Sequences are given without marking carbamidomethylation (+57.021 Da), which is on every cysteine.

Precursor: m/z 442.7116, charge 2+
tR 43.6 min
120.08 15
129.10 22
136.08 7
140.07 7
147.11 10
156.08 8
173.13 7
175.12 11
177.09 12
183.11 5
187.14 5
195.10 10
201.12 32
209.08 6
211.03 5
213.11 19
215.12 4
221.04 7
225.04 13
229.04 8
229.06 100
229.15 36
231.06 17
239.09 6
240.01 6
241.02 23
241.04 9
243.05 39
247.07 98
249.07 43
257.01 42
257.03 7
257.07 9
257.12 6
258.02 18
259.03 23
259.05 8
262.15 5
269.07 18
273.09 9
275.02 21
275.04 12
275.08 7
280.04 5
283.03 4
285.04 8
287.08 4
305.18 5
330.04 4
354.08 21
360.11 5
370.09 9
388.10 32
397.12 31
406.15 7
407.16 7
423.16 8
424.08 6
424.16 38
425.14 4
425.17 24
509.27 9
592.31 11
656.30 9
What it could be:
1. DLM(+15.99)GFGTK	0.60
Precursor neutral mass: 883.409 Da
Matched peaks:
201.12 → a2
129.10 → y1-H2O
120.08 → F immonium
592.31 → y6-CH4SO
147.11 → y1
656.30 → y6
509.27 → y5
305.18 → y3

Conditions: Taxonomy: Homo sapiens. Recorded for this sample: strain: hTERT ipn02.3 2lambda Schwann cell line; material: cultured Schwann cells; genotype: NF2 knockout; clone: NF2 knockout clone 3; medium: DMEM with 10% fetal bovine serum; extract: multiplexed kinase inhibitor bead (MIB) enrichment. Digest: trypsin. Recorded with HCD fragmentation (instrument: Q Exactive HF).